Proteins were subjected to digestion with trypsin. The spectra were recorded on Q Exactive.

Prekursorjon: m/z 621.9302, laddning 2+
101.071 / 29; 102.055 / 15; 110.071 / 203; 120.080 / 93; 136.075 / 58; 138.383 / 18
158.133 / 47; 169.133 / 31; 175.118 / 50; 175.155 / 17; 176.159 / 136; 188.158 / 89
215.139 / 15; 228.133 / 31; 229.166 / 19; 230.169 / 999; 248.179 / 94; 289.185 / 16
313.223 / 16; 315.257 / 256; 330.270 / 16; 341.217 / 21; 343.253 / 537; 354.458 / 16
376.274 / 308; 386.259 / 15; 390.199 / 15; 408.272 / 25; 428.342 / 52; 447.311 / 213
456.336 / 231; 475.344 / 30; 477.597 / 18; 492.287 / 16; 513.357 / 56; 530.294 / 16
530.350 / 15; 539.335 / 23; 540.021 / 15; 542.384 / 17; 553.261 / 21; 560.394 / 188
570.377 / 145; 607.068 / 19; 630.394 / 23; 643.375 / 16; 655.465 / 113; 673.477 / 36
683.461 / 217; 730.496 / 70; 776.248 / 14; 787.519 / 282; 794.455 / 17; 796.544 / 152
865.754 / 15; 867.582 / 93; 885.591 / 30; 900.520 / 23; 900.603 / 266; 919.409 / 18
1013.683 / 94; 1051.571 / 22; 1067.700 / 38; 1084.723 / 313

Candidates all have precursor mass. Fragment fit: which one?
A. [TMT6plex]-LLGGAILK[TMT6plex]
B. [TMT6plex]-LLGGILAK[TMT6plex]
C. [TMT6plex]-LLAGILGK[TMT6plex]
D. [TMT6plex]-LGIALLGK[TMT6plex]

Answer: B, [TMT6plex]-LLGGILAK[TMT6plex]. Matched b and y ion counts: 10 for A, 14 for B, 6 for C and 6 for D.

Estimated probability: 99%
Peak annotations:
int. LGG 228.133
whole tag 230.169
a1 315.257
int. LGGI 341.217
b1 343.253
y1 376.274
a2 428.342
y2 447.311
b2 456.336
b3 513.357
y3-H2O 542.384
y3 560.394
b4 570.377
y4-H2O 655.465
y4 673.477
b5 683.461
y5 730.496
y6 787.519
b6 796.544
b7 867.582
y7 900.603